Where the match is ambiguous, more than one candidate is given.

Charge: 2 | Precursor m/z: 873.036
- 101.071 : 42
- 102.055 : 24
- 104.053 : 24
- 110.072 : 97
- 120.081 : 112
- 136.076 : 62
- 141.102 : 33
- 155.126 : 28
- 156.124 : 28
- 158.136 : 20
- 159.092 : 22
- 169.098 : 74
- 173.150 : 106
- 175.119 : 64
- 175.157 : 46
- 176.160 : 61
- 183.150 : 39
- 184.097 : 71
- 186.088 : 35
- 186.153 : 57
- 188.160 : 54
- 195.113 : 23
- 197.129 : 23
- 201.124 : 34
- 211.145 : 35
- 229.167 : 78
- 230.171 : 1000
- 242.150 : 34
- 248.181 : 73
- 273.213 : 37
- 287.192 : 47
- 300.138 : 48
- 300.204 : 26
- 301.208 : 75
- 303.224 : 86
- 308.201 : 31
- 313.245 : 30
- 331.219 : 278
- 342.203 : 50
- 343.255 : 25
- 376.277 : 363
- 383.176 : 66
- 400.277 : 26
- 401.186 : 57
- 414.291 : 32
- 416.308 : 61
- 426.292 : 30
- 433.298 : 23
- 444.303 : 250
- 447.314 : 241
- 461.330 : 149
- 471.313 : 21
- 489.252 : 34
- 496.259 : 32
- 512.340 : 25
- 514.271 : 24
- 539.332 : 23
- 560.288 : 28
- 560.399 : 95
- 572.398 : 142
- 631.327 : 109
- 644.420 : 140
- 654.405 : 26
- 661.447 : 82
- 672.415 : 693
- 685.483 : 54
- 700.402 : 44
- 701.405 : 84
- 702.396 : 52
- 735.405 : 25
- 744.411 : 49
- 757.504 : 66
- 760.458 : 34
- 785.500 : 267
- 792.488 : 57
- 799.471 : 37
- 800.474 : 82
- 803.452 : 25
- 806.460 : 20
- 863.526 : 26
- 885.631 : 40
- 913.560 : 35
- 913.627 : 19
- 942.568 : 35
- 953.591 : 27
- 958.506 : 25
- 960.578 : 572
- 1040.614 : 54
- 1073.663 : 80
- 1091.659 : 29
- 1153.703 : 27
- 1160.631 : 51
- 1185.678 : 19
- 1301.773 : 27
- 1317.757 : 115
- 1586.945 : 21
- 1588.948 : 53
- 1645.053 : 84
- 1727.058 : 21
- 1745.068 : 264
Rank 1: (+229.16)-TLK(+100.02)IPAMTIAK(+229.16)
Est. probability: 90%
Molecular formula: C74[13C]8H143N15[15N]2O21S | Calculated monoisotopic mass: 1744.0574 Da | Explained intensity: 61% | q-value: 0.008 | Species: Homo sapiens | Observed mass: 1744.057 Da | Stretches of unproven order: none
Ion assignments:
230.171	intact tag
672.415	b3
960.578	y7
376.277	y1
331.219	b1
785.500	b4
1745.068	p
444.303	b2
447.314	y2
644.420	a3
560.399	y3
303.224	a1
661.447	y4
1073.663	y8
169.098	PA internal
757.504	a4
416.308	a2
401.186	PAMT internal
792.488	y5
342.203	LK(+100.02) internal
300.138	PAM internal
183.150	IP-CO internal
211.145	IP internal
942.568	y7-H2O
141.102	PA-CO internal
426.292	b2-H2O
1301.773	y9
953.591	b6
863.526	y6
654.405	b3-H2O
104.053	immonium M
514.271	PAMTI internal
1185.678	b8

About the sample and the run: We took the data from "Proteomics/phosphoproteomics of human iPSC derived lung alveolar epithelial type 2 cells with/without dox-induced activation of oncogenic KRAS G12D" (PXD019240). The analysed material came from Homo sapiens. Sample details: strain: iPSC line with NKX2-1 GFP and SFTPC tdTomato reporters; material: iPSC-derived alveolar epithelial type 2 cells; genotype: doxycycline-inducible KRAS G12D in AAVS1; extract: whole proteome; tmt mix: doxycycline vs vehicle. The enzyme used for digestion was trypsin. The instrument used was Q Exactive HF-X. Multiply charged fragments may be listed at their singly charged m/z, since the data were charge-deconvoluted.